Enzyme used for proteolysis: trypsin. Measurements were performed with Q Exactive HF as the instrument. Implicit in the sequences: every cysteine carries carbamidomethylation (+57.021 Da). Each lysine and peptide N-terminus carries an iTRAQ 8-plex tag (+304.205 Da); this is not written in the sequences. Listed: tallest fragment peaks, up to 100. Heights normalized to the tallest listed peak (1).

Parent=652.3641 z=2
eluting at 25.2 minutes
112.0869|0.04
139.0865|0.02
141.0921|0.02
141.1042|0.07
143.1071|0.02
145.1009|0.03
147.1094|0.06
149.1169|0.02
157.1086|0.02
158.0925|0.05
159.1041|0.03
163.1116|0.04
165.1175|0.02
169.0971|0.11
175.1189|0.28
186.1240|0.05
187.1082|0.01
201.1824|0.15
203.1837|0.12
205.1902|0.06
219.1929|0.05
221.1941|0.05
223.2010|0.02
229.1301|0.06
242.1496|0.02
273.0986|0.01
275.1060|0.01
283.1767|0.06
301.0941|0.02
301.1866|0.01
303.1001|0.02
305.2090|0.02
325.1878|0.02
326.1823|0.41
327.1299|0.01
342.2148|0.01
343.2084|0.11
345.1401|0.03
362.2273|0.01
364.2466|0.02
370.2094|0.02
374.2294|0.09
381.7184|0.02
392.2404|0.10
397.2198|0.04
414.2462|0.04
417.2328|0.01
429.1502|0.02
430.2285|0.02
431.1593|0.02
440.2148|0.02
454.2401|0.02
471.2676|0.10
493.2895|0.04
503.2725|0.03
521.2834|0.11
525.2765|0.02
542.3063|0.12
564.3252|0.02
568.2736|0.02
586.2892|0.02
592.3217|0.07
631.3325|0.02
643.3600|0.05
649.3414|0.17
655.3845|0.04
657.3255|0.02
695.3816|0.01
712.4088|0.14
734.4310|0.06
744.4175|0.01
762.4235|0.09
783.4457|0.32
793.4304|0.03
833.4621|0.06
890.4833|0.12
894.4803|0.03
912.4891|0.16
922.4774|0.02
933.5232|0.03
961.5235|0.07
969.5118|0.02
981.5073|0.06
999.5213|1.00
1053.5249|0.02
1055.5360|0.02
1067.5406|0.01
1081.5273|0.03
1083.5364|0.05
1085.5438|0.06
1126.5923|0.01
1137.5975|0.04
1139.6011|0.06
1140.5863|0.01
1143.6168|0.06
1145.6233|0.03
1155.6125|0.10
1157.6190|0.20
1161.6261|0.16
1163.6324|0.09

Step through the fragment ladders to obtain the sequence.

Precursor: m/z 652.3641; charge: 2+; neutral mass: 1302.714 Da.

y ions in order from the C-terminus, measured from water plus a proton (19.018):
y1 175.1189: +156.1011 = R
y3 343.2084: +168.0895 = a gap (could be A + P, in either order)
y4 414.2462: +71.0378 = A
y5 471.2676: +57.0214 = G
y6 542.3063: +71.0387 = A
y7 655.3845: +113.0782 = L/I
y8 712.4088: +57.0243 = G
y9 783.4457: +71.0369 = A
y10 912.4891: +129.0434 = E
Subtracting the last y ion from MH+: 391.23 = S with the terminal +304.21

b ladder, read from the N-terminal end, beginning with a proton (1.007):
b1 392.2404: +391.2331 = S with the terminal +304.21
b2 521.2834: +129.0430 = E
b3 592.3217: +71.0383 = A
b4 649.3414: +57.0197 = G
b5 762.4235: +113.0821 = L/I
b6 833.4621: +71.0386 = A
b7 890.4833: +57.0212 = G
b8 961.5235: +71.0402 = A
From the last b ion to the whole peptide (MH+ - H2O): 324.19 = an unresolved gap

What the steps support is SEAGLAGA(168.0895 Da)R; they leave the rest open. L = Leu or Ile.

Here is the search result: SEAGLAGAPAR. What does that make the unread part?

168.0895 Da is PA, whose residues add up to 168.090.
Whole peptide: calculated 1302.720 Da, measured 1302.714.

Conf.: confident
Assignments:
y1: 175.12
y3: 343.21
y4: 414.25
y5: 471.27
y6: 542.31
y7: 655.38
y8: 712.41
y9: 783.45
y10: 912.49
b1: 392.24
b2: 521.28
b3: 592.32
b4: 649.34
b5: 762.42
b6: 833.46
b7: 890.48
b8: 961.52
y1-H2O: 157.11
y1-NH3: 158.09
y2-NH3: 229.13
y3-NH3: 326.18
y4-NH3: 397.22
y5-NH3: 454.24
y6-NH3: 525.28
y8-NH3: 695.38
y10-H2O: 894.48
b2-H2O: 503.27
b4-H2O: 631.33
b5-H2O: 744.42
a1: 364.25
a2: 493.29
a3: 564.33
a5: 734.43
a8: 933.52
parent-H2O(2+): 643.36
internal AP: 169.10
internal AGL: 242.15
Imm-R-NH3: 112.09